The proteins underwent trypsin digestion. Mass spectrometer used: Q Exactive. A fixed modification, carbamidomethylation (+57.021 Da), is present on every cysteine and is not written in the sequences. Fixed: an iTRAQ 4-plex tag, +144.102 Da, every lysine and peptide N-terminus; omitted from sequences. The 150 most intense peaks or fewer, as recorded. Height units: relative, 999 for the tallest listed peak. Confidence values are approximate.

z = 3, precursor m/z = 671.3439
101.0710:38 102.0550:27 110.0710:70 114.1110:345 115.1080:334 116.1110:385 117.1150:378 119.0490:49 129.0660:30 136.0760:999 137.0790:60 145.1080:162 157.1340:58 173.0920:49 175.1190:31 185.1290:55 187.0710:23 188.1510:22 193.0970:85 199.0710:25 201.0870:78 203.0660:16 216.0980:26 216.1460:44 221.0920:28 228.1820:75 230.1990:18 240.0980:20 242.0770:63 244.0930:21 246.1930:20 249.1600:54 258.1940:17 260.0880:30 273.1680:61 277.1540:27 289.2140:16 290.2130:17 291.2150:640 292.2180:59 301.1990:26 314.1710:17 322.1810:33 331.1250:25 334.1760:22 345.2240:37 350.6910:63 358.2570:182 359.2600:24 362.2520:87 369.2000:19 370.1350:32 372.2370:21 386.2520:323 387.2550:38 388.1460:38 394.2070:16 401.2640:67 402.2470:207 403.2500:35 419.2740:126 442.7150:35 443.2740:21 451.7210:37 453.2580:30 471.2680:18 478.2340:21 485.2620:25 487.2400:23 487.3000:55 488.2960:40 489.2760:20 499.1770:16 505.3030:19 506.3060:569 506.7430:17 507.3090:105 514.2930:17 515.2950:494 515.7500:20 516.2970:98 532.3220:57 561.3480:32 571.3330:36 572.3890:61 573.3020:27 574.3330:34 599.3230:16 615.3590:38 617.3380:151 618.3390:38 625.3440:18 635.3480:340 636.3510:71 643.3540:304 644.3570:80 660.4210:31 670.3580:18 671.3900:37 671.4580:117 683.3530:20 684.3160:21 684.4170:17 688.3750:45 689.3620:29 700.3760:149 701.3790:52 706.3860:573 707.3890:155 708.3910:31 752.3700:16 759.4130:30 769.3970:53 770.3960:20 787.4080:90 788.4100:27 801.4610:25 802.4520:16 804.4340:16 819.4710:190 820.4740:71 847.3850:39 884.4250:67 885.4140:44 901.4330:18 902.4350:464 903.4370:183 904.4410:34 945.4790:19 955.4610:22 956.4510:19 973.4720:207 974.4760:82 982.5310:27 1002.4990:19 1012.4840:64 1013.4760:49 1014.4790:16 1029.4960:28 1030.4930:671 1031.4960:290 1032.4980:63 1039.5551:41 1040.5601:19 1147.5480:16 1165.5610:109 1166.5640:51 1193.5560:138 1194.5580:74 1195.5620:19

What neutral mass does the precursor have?
2011.010 Da, the result of (m/z minus 1.00728) times 3.

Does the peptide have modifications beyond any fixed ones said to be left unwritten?
No, none.

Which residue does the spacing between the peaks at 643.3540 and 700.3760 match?
The two peaks differ by 57.0220; this matches glycine (G), residue mass 57.0215.

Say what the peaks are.
ion	m/z
y1	291.22
y2	419.27
y3	506.31
y4	635.35
y5	706.39
y6	819.47
y7	982.53
y8	1039.56
b1	216.15
b2	273.17
b3	386.25
b4	515.30
b5	643.35
b6	700.38
b7	787.41
b8	902.44
b9	973.47
b10	1030.49
b11	1193.56
y2-H2O	401.26
y2-NH3	402.25
y3-H2O	488.30
y3-NH3	489.28
y4-H2O	617.34
y5-H2O	688.38
y5-NH3	689.36
y6-H2O	801.46
b5-H2O	625.34
b6-NH3	683.35
b7-H2O	769.40
b8-H2O	884.43
b8-NH3	885.41
b9-H2O	955.46
b9-NH3	956.45
b10-H2O	1012.48
a1	188.15
a3	358.26
a4	487.30
a5	615.36
a7	759.41
a9	945.48
a10	1002.50
a11	1165.56
int. AG	129.07
int. LA-CO	157.13
int. AE-CO	173.09
int. LA	185.13
int. DA	187.07
int. GY-CO	193.10
int. AE	201.09
int. SD	203.07
int. SQ	216.10
int. GY	221.09
int. GSD-H2O	242.08
int. DAG	244.09
int. YL-CO	249.16
int. GSD	260.09
int. YL	277.15
int. LAE	314.17
int. GSDA	331.13
int. GYL	334.18
int. QGSD	388.15
immonium Q	101.07
immonium E	102.06
immonium Y	136.08
intact tag	145.11
reporter	114.11
reporter	115.11
reporter	116.11
reporter	117.12
immonium Y M+1	137.08
y1 M+1	292.22
a3 M+1	359.26
b3 M+1	387.26
y2-NH3 M+1	403.25
y3 M+1	507.31
b4 M+1	516.30
y4-H2O M+1	618.34
y4 M+1	636.35
b5 M+1	644.36
b6 M+1	701.38
y5 M+1	707.39
y5 M+2	708.39
b7-H2O M+1	770.40
b7 M+1	788.41
y6 M+1	820.47
b8 M+1	903.44
b8 M+2	904.44
b9 M+1	974.48
b10 M+1	1031.50
b10 M+2	1032.50
y8 M+1	1040.56
a11 M+1	1166.56
b11 M+1	1194.56
b11 M+2	1195.56

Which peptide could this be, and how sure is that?
AGLEQGSDAGYLAESQK
Confidence: confident